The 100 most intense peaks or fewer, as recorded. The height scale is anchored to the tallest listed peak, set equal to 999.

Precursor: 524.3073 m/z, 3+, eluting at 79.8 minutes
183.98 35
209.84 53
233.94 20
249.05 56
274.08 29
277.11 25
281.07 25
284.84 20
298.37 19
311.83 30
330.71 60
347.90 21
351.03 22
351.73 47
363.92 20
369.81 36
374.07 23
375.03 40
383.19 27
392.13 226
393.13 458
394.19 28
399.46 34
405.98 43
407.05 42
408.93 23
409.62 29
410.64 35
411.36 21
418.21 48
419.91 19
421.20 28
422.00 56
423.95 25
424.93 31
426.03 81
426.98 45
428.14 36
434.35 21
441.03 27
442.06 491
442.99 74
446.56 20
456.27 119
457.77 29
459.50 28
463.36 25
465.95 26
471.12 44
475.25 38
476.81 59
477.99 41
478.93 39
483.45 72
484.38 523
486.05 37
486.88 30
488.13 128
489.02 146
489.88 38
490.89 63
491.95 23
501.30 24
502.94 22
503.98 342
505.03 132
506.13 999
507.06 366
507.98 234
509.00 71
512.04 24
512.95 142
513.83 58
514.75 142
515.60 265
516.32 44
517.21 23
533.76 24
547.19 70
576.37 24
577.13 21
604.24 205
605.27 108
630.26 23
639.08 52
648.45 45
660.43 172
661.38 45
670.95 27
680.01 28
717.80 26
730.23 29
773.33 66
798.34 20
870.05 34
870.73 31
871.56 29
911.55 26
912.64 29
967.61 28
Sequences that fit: {"LYEVVPPILTELGK": "very high, 99%"}
Modifications: none
Molecular formula: C75H123N15O21
Precursor error: -1.1 ppm
Matched intensity: 23%
Bond coverage: 5 of 13
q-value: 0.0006
Precursor neutral mass: 1569.900 Da
Residues whose order the peaks leave open: L1-Y2, E3-V5, T10-K14
Fragment matches:
mz,ion
484.38,y9++
503.98,b9-H2O++
604.24,b5
660.43,y6
512.95,b9++
456.27,b8++
605.27,b5 isotope
547.19,y5
773.33,y7
661.38,y6 isotope
967.61,y9
911.55,b8
277.11,b2
798.34,b7

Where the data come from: Digest: trypsin. The fragmentation method was CID. Fragments were measured at unit resolution, so match them within 0.5 m/z.